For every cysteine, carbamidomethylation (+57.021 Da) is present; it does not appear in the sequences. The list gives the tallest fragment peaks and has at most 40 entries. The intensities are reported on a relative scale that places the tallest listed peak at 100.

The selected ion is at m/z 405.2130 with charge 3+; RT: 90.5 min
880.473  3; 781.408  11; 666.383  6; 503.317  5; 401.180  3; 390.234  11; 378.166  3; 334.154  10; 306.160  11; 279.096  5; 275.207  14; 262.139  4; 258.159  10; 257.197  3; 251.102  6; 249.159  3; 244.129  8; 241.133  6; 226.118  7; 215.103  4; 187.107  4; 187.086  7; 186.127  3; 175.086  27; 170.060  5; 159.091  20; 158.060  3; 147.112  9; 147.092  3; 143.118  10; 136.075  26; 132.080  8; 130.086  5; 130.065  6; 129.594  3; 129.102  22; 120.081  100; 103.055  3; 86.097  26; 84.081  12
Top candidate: FWVDYIDKK (confidence 98%)
Mods: none | Precursor error: -0.6 ppm | Intensity explained: 76% | Neutral mass: 1212.617 Da | Stretches of unproven order: F1-W2
Fragment ions:
880.473  3 y7; 781.408  11 y6; 666.383  6 y5; 503.317  5 y4; 401.180  3 int WVD; 390.234  11 y3; 378.166  3 int VDY; 334.154  10 b2; 306.160  11 a2; 279.096  5 int DY; 275.207  14 y2; 262.139  4 unknown; 258.159  10 unknown; 257.197  3 y2-H2O; 251.102  6 int DY-CO; 249.159  3 unknown; 244.129  8 int DK; 241.133  6 unknown; 226.118  7 unknown; 215.103  4 int VD; 187.107  4 y3-NH3++; 187.086  7 unknown; 186.127  3 unknown; 175.086  27 unknown; 170.060  5 unknown; 159.091  20 immonium W; 158.060  3 unknown; 147.112  9 y1; 147.092  3 unknown; 143.118  10 unknown; 136.075  26 immonium Y; 132.080  8 unknown; 130.086  5 y1-NH3; 130.065  6 unknown; 129.594  3 y2-NH3++; 129.102  22 y1-H2O; 120.081  100 immonium F; 103.055  3 unknown; 86.097  26 immonium L/I; 84.081  12 immonium K-NH3

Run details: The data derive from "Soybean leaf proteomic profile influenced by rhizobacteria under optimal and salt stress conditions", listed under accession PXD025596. Sample organism: Glycine max. Experimental condition: material: leaf; setting: growth chamber, vermiculite; time: 28 days after planting. The enzyme used for digestion was trypsin. Instrument used: Q Exactive HF.